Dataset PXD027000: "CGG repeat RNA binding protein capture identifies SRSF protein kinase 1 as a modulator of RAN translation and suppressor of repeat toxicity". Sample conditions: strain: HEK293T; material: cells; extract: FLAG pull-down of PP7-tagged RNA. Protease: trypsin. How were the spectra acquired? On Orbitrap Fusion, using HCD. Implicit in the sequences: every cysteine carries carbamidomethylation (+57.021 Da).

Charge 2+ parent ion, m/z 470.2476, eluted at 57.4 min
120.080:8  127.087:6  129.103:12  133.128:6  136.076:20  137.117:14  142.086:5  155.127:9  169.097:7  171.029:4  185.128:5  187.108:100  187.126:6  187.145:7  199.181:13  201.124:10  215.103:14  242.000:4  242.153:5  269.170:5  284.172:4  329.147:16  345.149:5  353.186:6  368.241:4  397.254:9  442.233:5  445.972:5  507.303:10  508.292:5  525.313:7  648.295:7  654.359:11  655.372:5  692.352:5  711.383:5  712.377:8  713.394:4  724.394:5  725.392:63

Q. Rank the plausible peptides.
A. DVAEQLEK(+8.01) [99%]

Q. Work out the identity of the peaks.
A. 155.13 -> y1; 284.17 -> y2; 397.25 -> y3; 525.31 -> y4; 654.36 -> y5; 725.39 -> y6; 215.10 -> b2; 137.12 -> y1-H2O; 507.30 -> y4-H2O; 508.29 -> y4-NH3; 187.11 -> a2; 329.15 -> internal AEQ; 442.23 -> internal AEQL

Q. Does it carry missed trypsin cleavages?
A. None were missed.

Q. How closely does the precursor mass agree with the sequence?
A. By calculation the m/z is 470.2473, which means an error of +0.7 ppm.

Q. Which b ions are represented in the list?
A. b2.

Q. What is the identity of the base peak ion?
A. It is a2 at m/z 187.108: the first 2 residues (DV), charge 1+, minus CO.